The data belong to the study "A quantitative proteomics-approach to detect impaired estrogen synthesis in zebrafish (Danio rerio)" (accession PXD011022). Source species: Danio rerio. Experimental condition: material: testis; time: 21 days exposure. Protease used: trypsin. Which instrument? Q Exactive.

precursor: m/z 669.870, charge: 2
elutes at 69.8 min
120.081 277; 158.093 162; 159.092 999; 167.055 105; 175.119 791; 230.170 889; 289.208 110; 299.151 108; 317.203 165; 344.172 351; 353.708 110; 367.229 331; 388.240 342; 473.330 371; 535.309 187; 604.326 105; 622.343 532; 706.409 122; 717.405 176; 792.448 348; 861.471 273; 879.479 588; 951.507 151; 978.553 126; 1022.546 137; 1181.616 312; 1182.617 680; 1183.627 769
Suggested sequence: [+229.1629]-SAFSLGSVWR - confident
Modified residues: a TMT 6/10/11-plex tag on the N-terminus
Molecular formula: C59[13C]4H96N15[15N]O16
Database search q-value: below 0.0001
Protein match: Retinal dehydrogenase 2 (aldh1a2, Q90XS8)
Protein's organism: Danio rerio
Order taken from the database: none
Marked peaks: 120.081 immonium F, 158.093 y1-NH3, 159.092 immonium W, 175.119 y1, 230.170 intact tag, 289.208 a1, 317.203 b1, 344.172 y2-NH3, 388.240 b2, 535.309 b3, 604.326 y5, 622.343 b4, 717.405 y6, 792.448 b6, 861.471 b7-H2O, 879.479 b7, 951.507 y8, 978.553 b8, 1022.546 y9